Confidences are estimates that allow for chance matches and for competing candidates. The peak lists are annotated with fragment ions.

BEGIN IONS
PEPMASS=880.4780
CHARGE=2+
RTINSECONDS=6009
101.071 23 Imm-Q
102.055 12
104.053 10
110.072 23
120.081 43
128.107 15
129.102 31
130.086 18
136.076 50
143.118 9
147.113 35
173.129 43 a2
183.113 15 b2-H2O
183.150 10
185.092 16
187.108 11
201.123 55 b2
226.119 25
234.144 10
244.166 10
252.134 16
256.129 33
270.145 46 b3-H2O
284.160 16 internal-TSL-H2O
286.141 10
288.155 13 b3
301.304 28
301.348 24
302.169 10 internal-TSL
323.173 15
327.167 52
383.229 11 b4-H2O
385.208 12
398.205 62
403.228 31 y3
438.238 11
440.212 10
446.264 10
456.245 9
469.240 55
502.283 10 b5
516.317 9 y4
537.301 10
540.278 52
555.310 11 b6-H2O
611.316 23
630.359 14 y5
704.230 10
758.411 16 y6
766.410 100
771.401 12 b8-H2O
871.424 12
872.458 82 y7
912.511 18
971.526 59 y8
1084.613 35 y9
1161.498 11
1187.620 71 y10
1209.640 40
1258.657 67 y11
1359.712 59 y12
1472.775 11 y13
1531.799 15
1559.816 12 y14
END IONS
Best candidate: VTSLTACLVNQNLRLD
Confidence: 90%
Elemental formula: C74H130N22O25S | Mass error: +6.6 ppm | Cleavages seen: 12 of 15 | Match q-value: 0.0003 | Neutral mass: 1758.941 Da | Cleavage: one end was not made by the enzyme

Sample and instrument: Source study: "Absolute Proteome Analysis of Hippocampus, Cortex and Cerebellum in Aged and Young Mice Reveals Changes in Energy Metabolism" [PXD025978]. The sample comes from Mus musculus. Proteolytic enzyme: trypsin. The instrument was Q Exactive HF, and the fragmentation method was HCD.